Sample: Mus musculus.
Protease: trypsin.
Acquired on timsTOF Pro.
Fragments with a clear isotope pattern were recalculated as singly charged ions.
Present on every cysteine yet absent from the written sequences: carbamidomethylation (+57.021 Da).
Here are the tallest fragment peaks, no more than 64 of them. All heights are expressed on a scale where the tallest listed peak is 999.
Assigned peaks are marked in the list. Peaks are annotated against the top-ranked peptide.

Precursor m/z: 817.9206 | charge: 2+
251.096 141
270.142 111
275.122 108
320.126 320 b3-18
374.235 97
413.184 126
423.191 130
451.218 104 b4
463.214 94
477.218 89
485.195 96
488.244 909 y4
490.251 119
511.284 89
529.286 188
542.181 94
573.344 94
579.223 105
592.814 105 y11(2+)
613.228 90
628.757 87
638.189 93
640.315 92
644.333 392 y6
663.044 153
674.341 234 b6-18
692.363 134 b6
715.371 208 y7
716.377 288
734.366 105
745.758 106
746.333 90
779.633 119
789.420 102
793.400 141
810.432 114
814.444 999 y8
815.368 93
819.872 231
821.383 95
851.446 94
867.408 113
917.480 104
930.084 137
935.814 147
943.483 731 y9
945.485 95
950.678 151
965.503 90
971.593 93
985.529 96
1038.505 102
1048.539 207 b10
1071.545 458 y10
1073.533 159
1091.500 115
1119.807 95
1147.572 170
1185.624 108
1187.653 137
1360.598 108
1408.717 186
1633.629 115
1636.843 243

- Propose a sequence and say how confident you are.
  YSSILQEVAGVPSER [0.99]

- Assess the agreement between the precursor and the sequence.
  The deviation from the calculated m/z of 817.9229 is -2.8 ppm.

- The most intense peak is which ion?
  Assignment for m/z 814.444: y8, i.e. the last 8 residues (VAGVPSER), charge 1+.

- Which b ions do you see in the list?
  b4, b6 and b10.

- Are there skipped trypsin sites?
  No missed sites.